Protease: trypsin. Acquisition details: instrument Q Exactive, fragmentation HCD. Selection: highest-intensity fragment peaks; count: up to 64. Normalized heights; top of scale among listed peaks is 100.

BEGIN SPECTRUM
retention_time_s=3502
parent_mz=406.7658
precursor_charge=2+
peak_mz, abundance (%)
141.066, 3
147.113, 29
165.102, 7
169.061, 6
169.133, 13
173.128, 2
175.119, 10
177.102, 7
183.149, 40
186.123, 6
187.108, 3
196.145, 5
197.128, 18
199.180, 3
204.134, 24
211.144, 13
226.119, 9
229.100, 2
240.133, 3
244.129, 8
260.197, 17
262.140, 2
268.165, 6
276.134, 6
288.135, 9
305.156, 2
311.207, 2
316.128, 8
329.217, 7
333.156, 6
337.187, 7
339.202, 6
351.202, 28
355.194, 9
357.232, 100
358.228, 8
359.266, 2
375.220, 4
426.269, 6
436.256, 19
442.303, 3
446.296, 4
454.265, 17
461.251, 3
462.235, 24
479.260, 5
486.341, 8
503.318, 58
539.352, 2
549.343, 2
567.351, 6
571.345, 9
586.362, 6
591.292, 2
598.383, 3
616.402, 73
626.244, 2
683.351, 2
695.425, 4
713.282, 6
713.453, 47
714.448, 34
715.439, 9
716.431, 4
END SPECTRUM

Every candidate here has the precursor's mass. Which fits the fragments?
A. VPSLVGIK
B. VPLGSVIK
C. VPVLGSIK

Answer: B
Ion matches (b and y): 6 for A, 10 for B and 6 for C.

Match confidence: 99%
Labelled peaks:
357.232	y7++
616.402	y6
503.318	y5
713.453	y7
183.149	int. PL-CO
147.113	y1
436.256	b5-H2O
197.128	b2
260.197	y2
454.265	b5
169.133	a2
211.144	int. PL
226.119	int. GSV-H2O
355.194	int. PLGS
244.129	int. GSV
426.269	a5
567.351	int. PLGSVI
268.165	int. PLG
446.296	y4
187.108	int. SV
359.266	y3